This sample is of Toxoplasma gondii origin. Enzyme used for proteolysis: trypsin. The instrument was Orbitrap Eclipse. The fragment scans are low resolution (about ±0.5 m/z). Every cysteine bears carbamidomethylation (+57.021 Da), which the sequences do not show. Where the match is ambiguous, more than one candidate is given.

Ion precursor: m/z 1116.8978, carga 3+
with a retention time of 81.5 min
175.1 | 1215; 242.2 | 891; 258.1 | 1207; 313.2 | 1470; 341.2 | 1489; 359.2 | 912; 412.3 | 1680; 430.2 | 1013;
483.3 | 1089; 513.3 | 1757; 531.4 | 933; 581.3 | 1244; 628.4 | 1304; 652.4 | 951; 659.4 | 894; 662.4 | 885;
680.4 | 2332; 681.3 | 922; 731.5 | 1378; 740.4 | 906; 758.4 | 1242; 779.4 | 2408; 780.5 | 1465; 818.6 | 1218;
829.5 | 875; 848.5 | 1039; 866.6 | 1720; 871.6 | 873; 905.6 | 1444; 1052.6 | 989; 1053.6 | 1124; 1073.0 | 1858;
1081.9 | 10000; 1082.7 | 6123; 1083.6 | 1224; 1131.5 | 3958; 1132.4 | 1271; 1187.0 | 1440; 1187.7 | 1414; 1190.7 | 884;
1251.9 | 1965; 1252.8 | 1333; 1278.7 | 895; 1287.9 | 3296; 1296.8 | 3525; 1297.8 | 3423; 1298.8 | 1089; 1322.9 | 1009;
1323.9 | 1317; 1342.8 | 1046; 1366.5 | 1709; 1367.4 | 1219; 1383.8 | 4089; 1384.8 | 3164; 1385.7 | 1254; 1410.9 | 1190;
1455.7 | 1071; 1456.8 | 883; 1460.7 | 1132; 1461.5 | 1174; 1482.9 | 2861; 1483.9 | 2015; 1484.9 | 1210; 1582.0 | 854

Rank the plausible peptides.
{"TGVTATSSAALQVPGSDSHVVSPFFSSPTISGTR": "99%"}

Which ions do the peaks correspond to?
y1 (175.1) | b4-H2O (341.2) | b4 (359.2) | b5-H2O (412.3) | b5 (430.2) | b6-H2O (513.3) | b6 (531.4) | y7 (731.5) | b9-H2O (758.4) | y8 (818.6) | b10-H2O (829.5) | y9 (905.6) | y10 (1052.6) | y21++ (1081.9) | y22++ (1131.5) | b13 (1187.7) | y24++ (1251.9) | y12 (1296.8) | y12 isotope (1297.8) | y26++ (1322.9) | y27++ (1366.5) | y13 (1383.8) | y13 isotope (1384.8) | y14 (1482.9) | y14 isotope (1483.9) | y15 (1582.0)

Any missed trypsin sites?
Zero missed sites.

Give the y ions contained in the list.
y1, y7, y8, y9, y10, y12, y13, y14, y15, y21, y22, y24, y26 and y27.